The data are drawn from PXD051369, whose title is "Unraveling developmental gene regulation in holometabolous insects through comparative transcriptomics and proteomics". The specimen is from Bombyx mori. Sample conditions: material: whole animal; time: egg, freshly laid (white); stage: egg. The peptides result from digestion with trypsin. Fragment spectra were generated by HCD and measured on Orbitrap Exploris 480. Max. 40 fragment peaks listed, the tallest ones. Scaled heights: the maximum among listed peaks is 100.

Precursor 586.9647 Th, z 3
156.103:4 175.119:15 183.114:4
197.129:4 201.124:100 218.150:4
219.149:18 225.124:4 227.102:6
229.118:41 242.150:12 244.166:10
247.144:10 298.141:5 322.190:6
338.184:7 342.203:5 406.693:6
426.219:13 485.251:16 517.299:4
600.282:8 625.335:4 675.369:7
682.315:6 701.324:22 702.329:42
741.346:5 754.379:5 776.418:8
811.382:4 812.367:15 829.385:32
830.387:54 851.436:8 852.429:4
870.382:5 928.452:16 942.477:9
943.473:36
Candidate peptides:
1. VPEATQDELTSALDAAK	0.90
Mods: none | Monoisotopic mass: 1757.8683 Da | Mass error: +2.2 ppm | Protein match: Probable methylmalonate-semialdehyde/malonate-semialdehyde dehydrogenase [acylating], mitochondrial (A0A8R1WNM9) | Location: 59-75 | Species: Bombyx mori | Neutral mass: 1757.872 Da
Matched peaks: 197.129 b2, 201.124 y2-NH3, 218.150 y2, 298.141 internal PEA, 338.184 y7 2+, 517.299 y5, 675.369 y7, 741.346 b7, 776.418 y8, 870.382 b8
Apparently also in the isolation window: DIIQTDYFR (2+, m/z 585.79): 175.119 y1, 229.118 b2, 322.190 y2, 342.203 b3, 485.251 y3, 600.282 y4, 701.324 y5, 829.385 y6